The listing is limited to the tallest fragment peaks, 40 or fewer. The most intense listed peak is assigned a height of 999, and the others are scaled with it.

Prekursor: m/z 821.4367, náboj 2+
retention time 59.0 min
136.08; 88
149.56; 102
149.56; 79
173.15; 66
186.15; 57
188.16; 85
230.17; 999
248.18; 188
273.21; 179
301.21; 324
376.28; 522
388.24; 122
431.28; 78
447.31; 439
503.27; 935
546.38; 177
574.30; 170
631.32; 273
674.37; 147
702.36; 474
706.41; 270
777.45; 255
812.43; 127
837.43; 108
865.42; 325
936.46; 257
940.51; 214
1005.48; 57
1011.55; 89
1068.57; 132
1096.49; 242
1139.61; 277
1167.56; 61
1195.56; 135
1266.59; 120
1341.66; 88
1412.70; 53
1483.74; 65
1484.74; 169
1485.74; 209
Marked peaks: 376.28 = y1 +K[TMT6plex]; 447.31 = y2 +A; 546.38 = y3 +V; 706.41 = y4 +C[Carbamidomethyl]; 777.45 = y5 +A; 940.51 = y6 +Y; 1011.55 = y7 +A; 1068.57 = y8 +G; 1139.61 = y9 +A; 1341.66 = y11 +SD; 301.21 = b1 +[TMT6plex]-A; 388.24 = b2 +S; 503.27 = b3 +D; 574.30 = b4 +A; 631.32 = b5 +G; 702.36 = b6 +A; 865.42 = b7 +Y; 936.46 = b8 +A; 1096.49 = b9 +C[Carbamidomethyl]; 1195.56 = b10 +V; 1266.59 = b11 +A; 273.21 = a1; 674.37 = a6; 837.43 = a7; 1167.56 = a10; 812.43 = precursor-H2O^2+; 136.08 = Y immonium; 230.17 = tag ion
Putative peptide: [TMT6plex]-ASDAGAYAC[Carbamidomethyl]VAK[TMT6plex]
Confidence in the match: high
Error: -0.6 ppm | Precursor neutral mass: 1640.859 Da | Order taken from the database: none

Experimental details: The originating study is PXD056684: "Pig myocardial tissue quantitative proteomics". The sample was sourced from Sus scrofa domesticus. Sample conditions: strain: Large White; material: myocardial tissue. Digestion enzyme: trypsin. The mass spectrometer used was Orbitrap Fusion, with HCD as the fragmentation method.